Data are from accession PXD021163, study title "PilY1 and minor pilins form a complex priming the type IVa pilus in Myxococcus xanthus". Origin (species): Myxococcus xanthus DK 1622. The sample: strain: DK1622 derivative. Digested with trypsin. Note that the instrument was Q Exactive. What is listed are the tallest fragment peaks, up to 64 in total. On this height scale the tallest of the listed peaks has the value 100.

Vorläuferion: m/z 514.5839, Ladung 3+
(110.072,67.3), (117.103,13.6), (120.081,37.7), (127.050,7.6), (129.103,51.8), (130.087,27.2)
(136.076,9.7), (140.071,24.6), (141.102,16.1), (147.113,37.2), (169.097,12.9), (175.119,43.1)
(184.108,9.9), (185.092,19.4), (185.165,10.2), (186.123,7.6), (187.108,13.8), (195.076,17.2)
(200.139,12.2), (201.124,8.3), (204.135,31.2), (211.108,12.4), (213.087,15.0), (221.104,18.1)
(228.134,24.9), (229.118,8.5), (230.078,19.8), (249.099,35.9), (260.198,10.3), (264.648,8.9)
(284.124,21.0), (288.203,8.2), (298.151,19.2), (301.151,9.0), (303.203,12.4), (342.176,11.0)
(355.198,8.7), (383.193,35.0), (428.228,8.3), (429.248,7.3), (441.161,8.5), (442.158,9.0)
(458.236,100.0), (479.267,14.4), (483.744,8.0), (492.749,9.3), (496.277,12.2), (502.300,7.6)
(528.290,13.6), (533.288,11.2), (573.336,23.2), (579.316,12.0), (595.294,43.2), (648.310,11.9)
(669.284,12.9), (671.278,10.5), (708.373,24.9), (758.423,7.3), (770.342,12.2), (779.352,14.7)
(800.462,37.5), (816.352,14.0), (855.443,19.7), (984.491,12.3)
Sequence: QTGGDVEFIHPGER
Confidence: good
Elemental formula: C66H100N20O23; Precursor mass error: +1.8 ppm; Explained intensity: 41%; Protein match: von Willebrand factor type A domain protein (MXAN_0776, Q1DE81); Position in protein: 424-437; Taxon: Myxococcus xanthus; Stretches of unproven order: Q1-V6, P11-E13
Matched peaks: 110.072 (Imm-H), 120.081 (Imm-F), 175.119 (y_1), 213.087 (b_2-NH3), 230.078 (int GGD), 284.124 (int PGE), 298.151 (y_5^2+), 428.228 (y_7^2+), 442.158 (b_5-NH3), 458.236 (y_4), 483.744 (y_8-H2O^2+), 492.749 (y_8^2+), 595.294 (y_5), 648.310 (y_12-NH3^2+), 669.284 (b_7-H2O), 708.373 (y_6), 816.352 (b_8-H2O), 855.443 (y_7), 984.491 (y_8)
Likely also present: VQNIALVDR (2+, m/z 514.30): 228.134 (b_2), 342.176 (b_3), 502.300 (y_4), 573.336 (y_5), 800.462 (y_7)